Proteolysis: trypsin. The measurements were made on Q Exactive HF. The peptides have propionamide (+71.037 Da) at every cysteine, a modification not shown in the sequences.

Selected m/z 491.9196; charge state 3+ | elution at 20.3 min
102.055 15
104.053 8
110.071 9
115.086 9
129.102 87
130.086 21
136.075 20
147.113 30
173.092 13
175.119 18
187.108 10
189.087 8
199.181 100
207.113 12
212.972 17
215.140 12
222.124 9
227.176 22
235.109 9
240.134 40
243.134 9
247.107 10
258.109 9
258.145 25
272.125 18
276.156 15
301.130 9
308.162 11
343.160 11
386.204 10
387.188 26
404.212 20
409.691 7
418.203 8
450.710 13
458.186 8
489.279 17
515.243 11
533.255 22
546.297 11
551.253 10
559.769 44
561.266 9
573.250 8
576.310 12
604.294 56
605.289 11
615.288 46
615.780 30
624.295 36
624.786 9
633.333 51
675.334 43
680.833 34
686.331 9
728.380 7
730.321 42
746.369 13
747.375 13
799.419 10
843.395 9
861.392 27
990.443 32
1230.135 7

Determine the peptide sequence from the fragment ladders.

Precursor: m/z 491.9196; charge: 3+; neutral mass: 1472.737 Da.

Starting from water plus a proton (19.018), the y series reads from the C-terminus:
y1 147.113: +128.095 = K
y2 276.156: +129.043 = E
y3 404.212: +128.056 = Q
y4 533.255: +129.043 = E
y5 604.294: +71.039 = A
y6 675.334: +71.040 = A
y7 746.369: +71.035 = A
y8 861.392: +115.023 = D
y9 990.443: +129.051 = E
What is left from the last y ion to MH+: 483.30 = a stretch that the mass alone does not identify

b series, reading in from the N-terminus, initial value a proton (1.007):
b2 227.176: +226.169 = perhaps L/I + L/I
b? 728.380: +501.204 = a stretch that the mass alone does not identify
b? 799.419: +71.039 = A

Joining the ladders at b 227.176 and y 990.443: 257.13 = a gap that could be A + W, or E + K, or R + T

Together the steps give [226.169 Da][257.13 Da]EDAAAEQEK, with each open stretch written as its mass.

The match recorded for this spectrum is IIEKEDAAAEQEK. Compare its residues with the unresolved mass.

226.169 = II (calculated 226.168)
257.13 = EK (calculated 257.138)
Total: 1472.736 Da calculated, 1472.737 Da from the precursor.

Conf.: high, 99%
Labelled peaks: 199.181 is a2; 129.102 is y1-H2O; 604.294 is y5; 615.288 is y11-H2O(2+); 559.769 is y10(2+); 675.334 is y6; 624.295 is y11(2+); 680.833 is y12(2+); 990.443 is y9; 147.113 is y1; 615.780 is y11-NH3(2+); 861.392 is y8; 387.188 is y3-NH3; 258.145 is y2-H2O; 227.176 is b2; 533.255 is y4; 130.086 is y1-NH3; 404.212 is y3; 272.125 is int AAE; 276.156 is y2; 102.055 is immonium E; 746.369 is y7; 215.140 is int IE-CO; 343.160 is int AAAE; 515.243 is y4-H2O; 386.204 is y3-H2O; 551.253 is y10-NH3(2+); 799.419 is b7; 243.134 is int IE; 258.109 is int EQ; 843.395 is y8-H2O; 458.186 is int AEQE; 728.380 is b6